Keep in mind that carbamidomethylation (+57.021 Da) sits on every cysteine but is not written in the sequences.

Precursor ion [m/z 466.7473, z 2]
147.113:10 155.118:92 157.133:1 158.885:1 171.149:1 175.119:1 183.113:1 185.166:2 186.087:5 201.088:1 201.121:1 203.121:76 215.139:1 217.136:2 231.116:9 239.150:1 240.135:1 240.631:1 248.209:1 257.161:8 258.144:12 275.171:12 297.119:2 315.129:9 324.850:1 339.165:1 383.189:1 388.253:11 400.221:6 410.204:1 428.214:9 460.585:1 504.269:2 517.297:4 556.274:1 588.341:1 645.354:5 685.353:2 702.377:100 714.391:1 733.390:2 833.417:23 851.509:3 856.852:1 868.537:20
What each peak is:
147.11 y1
275.17 y2
388.25 y3
517.30 y4
645.35 y6
702.38 y7
833.42 y8
231.12 b2
257.16 y2-H2O
258.14 y2-NH3
685.35 y7-NH3
203.12 a2
186.09 int. GGA
201.09 int. AE
315.13 int. GGAE
Plausible peptides:
1. VMGGAELQK (prob. 99%)
Formula: C39H69N11O13S; Error: +0.4 ppm

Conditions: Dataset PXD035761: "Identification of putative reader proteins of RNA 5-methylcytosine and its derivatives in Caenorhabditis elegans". The analysed material came from Caenorhabditis elegans. Sample conditions: material: whole worm lysate, RNA bait pulldown; time: gravid adult; medium: NGM plates with E. coli HB101. The protein sample was treated with trypsin for digestion. Which instrument? Q Exactive. Peaks come from MaxQuant's processed lists, in which most multiply charged fragments are given as 1+.